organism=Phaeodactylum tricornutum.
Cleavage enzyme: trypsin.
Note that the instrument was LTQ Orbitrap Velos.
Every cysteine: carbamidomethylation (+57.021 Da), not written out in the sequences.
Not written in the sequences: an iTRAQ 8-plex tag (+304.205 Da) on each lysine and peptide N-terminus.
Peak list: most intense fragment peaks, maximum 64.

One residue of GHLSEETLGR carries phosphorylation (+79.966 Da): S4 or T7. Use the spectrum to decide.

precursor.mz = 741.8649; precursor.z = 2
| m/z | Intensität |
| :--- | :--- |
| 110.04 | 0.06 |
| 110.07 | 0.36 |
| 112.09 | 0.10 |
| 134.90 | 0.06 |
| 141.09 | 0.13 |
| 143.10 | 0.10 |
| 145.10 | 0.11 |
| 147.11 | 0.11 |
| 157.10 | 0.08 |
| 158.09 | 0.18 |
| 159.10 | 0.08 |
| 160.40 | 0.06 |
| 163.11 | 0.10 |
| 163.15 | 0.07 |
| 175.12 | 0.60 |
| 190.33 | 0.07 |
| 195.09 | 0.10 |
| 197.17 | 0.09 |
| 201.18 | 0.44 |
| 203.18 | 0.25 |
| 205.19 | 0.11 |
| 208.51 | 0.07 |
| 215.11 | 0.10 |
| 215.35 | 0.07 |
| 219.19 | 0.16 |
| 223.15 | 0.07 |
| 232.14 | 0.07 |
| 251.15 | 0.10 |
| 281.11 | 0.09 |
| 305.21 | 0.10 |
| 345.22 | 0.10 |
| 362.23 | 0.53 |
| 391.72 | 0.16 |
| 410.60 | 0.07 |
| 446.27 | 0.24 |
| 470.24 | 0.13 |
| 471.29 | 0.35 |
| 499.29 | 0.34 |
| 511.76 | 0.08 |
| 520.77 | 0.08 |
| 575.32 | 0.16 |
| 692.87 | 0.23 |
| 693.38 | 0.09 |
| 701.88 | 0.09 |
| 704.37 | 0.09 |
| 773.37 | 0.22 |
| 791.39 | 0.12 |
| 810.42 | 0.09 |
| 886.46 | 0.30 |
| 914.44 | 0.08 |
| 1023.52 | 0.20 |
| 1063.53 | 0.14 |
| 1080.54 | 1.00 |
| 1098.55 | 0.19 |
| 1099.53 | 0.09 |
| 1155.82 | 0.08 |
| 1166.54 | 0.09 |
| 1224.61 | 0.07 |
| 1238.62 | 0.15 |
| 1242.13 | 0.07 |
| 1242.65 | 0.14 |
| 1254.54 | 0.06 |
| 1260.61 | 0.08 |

The site is S4, and the peptide is written GHLS[Phospho]EETLGR. y4 at 446.27 and y5 at 575.32: consistent with S4, not with T7.

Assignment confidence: very high
Explained peaks: 175.12 y1, 232.14 y2, 345.22 y3, 446.27 y4, 575.32 y5, 362.23 b1, 499.29 b2, 158.09 y1-NH3, 215.11 y2-NH3, 773.37 y7-H3PO4, 886.46 y8-H3PO4, 1023.52 y9-H3PO4, 810.42 b5-H3PO4, 470.24 b6-H3PO4++, 520.77 b7-H3PO4++, 471.29 a2, 692.87 prec-H3PO4++, 251.15 int. HL, 110.07 imm. H, 112.09 imm. R-NH3, 305.21 intact tag